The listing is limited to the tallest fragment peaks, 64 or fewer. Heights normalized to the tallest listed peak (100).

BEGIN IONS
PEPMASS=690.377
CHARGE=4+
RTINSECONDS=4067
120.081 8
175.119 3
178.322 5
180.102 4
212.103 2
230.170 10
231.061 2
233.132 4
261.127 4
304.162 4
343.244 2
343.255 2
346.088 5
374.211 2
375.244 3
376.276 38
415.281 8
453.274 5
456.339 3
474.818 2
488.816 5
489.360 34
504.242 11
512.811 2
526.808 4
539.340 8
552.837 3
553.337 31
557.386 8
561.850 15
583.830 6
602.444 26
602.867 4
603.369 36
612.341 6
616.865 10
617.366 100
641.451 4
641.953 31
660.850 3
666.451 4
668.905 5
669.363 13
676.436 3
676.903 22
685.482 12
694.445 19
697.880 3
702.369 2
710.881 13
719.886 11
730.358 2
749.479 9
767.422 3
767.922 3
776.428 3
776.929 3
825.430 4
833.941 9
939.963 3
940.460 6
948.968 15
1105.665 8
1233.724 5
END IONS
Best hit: (tmt)-IITHPNFNGNTLDN(deam)DIM(ox)LIK(tmt) [likely]; (tmt)-IITHPNFNGNTLDNDIM(ox)LIK(tmt) selected as M+1 [unlikely]
Either deamidation, or the instrument picked a heavier isotope.
Taxon: Sus scrofa
Ion assignments for the leading candidate: immonium F 120.081; internal PN 212.103; cleaved tag 230.170; internal DN(deam) 231.061; internal IM(ox)-CO 233.132; internal IM(ox) 261.127; y4-CH4SO++ 343.244; b1 343.255; internal DN(deam)D 346.088; internal IM(ox)L 374.211; y4++ 375.244; y1 376.276; b6++ 453.274; b2 456.339; y2 489.360; b7++ 526.808; b3 557.386; b8++ 583.830; y3 602.444; b9++ 612.341; b10-NH3++ 660.850; a4 666.451; b10++ 669.363; b4-H2O 676.436; y4-CH4SO 685.482; b4 694.445; b11-H2O++ 710.881; b11++ 719.886; y4 749.479; b12-H2O++ 767.422; b12-NH3++ 767.922; b12++ 776.428; b12++ isotope 776.929; b13-NH3++ 825.430; b13++ 833.941; b15-H2O++ 939.963; b15-NH3++ 940.460; b15++ 948.968

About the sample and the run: Sample species: Mus musculus. Conditions of this sample: strain: C57BL/6J; material: quadriceps muscle; extract: TiO2 phosphopeptide enrichment (acetyl-lysine flow-through); sex: male; mixed groups: young, aged, aged + Corylin, pooled reference. The proteins had been digested by trypsin. Measured on Orbitrap Fusion Lumos.